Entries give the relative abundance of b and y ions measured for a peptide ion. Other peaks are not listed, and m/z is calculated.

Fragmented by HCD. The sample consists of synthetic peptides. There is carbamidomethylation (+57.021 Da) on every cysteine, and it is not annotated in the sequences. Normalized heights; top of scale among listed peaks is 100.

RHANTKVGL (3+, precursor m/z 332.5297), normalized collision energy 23
294.167  100 [b2]
147.587  59 [b2 2+]
404.233  35 [b7 2+]
517.334  33 [y5]
240.127  31 [b4 2+]
432.744  30 [b8 2+]
132.102  29 [y1]
183.106  27 [b3 2+]
631.377  26 [y6]
189.123  22 [y2]
354.699  21 [b6 2+]
416.287  19 [y4]
580.295  19 [b5]
479.247  16 [b4]
365.204  11 [b3]

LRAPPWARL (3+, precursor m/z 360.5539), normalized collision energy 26
341.230  100 [b3]
545.319  87 [y4]
359.240  74 [y3]
642.372  37 [y5]
438.282  21 [b4]
219.645  19 [b4 2+]
270.192  13 [b2]
171.118  7 [b3 2+]
288.203  4 [y2]
268.171  4 [b5 2+]
321.690  3 [y5 2+]
370.216  2 [y6 2+]
483.785  2 [y8 2+]
535.335  2 [b5]
132.102  1 [y1]
721.414  1 [b6]
474.780  1 [b8 2+]

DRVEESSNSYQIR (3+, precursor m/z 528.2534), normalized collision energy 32
666.357  100 [y5]
629.289  86 [b5]
175.119  73 [y1]
416.262  73 [y3]
500.246  70 [b4]
780.400  58 [y6]
579.325  56 [y4]
803.353  42 [b7]
917.396  38 [b8]
288.203  36 [y2]
716.321  31 [b6]
315.148  25 [b5 2+]
502.718  19 [b9 2+]

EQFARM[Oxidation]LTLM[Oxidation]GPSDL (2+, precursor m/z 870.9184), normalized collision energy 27
488.235  100 [y5]
1253.602  82 [b10]
1106.566  64 [b9]
431.214  55 [y4]
635.271  53 [y6]
993.482  34 [b8]
1310.623  34 [b11]
892.435  32 [b7]
748.355  23 [y7]
258.108  15 [b2]
849.402  13 [y8]
632.315  8 [b5]
779.350  7 [b6]
805.371  7 [b14 2+]
1483.728  7 [y13]
655.815  7 [b11 2+]
1336.660  7 [y12]
627.305  6 [b10 2+]
1265.623  6 [y11]
247.129  5 [y2]
405.177  4 [b3]
553.787  4 [b9 2+]
334.161  4 [y3]
497.245  3 [b8 2+]
742.368  2 [y13 2+]
962.486  2 [y9]
747.858  2 [b13 2+]
633.315  2 [y11 2+]
1109.522  2 [y10]
132.102  1 [y1]
476.214  1 [b4]